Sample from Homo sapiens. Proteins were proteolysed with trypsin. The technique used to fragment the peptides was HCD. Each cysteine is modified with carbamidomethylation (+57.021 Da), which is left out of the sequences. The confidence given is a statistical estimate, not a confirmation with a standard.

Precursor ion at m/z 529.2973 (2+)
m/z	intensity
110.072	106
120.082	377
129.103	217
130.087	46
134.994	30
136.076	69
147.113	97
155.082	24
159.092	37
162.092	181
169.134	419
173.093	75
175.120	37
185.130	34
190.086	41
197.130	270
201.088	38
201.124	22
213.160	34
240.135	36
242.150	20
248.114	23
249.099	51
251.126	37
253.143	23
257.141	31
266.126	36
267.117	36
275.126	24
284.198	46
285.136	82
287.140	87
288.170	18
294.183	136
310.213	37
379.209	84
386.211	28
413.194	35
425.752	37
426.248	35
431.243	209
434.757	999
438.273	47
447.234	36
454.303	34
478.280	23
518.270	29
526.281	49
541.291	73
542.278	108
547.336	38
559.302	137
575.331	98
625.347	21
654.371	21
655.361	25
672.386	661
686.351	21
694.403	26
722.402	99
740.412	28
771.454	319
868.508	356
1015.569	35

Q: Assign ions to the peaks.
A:
147.113: y1 +K
294.183: y2 +F
431.243: y3 +H
559.302: y4 +Q
672.386: y5 +I
771.454: y6 +V
868.508: y7 +P
434.757: y7++
190.086: b1 +[+42.0106]-F
287.140: b2 +P
386.211: b3 +V
129.103: y1-H2O
130.087: y1-NH3
541.291: y4-H2O
542.278: y4-NH3
655.361: y5-NH3
426.248: y7-NH3++
447.234: b7-H2O++
162.092: a1
169.134: int. PV-CO
197.130: int. PV
213.160: int. VI
242.150: int. IQ
257.141: int. HF-CO
266.126: int. QH
285.136: int. HF
310.213: int. PVI
379.209: int. IQH
413.194: int. QHF
438.273: int. PVIQ
478.280: int. VIQH
526.281: int. IQHF
575.331: int. PVIQH
722.402: int. PVIQHF
110.072: imm H
120.082: imm F

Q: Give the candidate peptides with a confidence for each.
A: {"[+42.0106]-FPVIQHFK": 0.99}

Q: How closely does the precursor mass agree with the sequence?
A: Calculated m/z 529.2951 implies an error of +4.2 ppm.

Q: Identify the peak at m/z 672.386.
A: mz=672.386; ion=y5; description=the last 5 residues (IQHFK), charge 1+

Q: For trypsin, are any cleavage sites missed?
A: No.